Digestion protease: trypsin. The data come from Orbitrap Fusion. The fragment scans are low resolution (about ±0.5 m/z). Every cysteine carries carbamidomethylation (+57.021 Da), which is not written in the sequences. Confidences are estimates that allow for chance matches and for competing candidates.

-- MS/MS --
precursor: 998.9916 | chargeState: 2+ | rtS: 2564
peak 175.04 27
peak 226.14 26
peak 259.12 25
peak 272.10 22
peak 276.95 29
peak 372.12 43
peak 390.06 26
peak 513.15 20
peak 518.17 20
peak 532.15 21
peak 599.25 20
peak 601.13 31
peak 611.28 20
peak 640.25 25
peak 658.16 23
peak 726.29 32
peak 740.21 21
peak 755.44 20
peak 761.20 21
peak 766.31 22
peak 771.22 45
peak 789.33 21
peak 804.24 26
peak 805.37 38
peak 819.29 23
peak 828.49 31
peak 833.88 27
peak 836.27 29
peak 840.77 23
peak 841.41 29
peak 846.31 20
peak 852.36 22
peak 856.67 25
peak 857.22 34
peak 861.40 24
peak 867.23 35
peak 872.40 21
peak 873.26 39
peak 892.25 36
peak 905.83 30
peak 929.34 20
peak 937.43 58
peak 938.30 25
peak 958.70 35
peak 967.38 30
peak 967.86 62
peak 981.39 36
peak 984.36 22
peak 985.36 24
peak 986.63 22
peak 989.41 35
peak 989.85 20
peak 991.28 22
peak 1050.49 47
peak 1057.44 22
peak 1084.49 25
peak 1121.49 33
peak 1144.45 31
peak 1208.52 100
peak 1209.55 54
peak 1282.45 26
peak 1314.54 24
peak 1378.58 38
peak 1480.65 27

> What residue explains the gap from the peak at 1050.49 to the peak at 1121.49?
A residue mass of 71.04, that of alanine (A), matches the observed gap of 71.00.

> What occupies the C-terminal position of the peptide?
It is arginine (R).

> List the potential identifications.
EM(ox)IQTGISAIDTM(ox)NSVVR
Est. probability: 0.99

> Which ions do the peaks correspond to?
y1 175.04, b2-H2O 259.12, b2 276.95, b3-H2O 372.12, b3 390.06, b4 518.17, b5-H2O 601.13, b6-H2O 658.16, b7-H2O 771.22, b7 789.33, y7-NH3 805.37, y16²⁺ 861.40, b9-H2O 929.34, y8 937.43, y8+i 938.30, p-H2O²⁺ 989.85, y9 1050.49, y10 1121.49, y11 1208.52, y11+i 1209.55, y13 1378.58

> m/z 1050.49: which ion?
m/z 1050.49 = y9; the last 9 residues (IDTMNSVVR), charge 1+.

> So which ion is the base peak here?
The peak at m/z 1208.52 is y11: the last 11 residues (SAIDTMNSVVR), charge 1+.

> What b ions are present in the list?
b2, b3, b4 and b7.

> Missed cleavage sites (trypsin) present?
Missed cleavages: none.